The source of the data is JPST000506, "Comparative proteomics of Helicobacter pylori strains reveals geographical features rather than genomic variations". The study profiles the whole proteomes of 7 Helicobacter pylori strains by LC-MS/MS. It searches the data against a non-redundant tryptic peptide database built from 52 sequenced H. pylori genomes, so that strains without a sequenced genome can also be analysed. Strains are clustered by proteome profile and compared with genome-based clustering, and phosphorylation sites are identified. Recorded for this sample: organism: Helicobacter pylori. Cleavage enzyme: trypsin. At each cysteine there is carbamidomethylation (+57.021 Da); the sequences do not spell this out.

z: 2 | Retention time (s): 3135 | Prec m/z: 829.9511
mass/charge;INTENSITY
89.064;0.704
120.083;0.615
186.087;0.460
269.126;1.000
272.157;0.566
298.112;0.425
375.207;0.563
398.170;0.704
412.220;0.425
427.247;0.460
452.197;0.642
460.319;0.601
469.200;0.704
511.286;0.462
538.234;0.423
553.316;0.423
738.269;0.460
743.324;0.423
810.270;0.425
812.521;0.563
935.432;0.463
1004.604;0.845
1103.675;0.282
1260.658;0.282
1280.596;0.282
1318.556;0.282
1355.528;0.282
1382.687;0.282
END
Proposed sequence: PGNEASVSAVLNFLIK, good
Mods: none | Elemental formula: C75H123N19O23 | Mass error: -9.8 ppm | Share of listed intensity explained: 32% | Protein: Ribonuclease J (rnj, P56185) | Measured neutral mass: 1657.888 Da
Fragment annotation:
- 120.083: immonium F
- 269.126: b3
- 398.170: b4
- 469.200: b5
- 1004.604: y9
- 1103.675: y10
- 1382.687: b14-NH3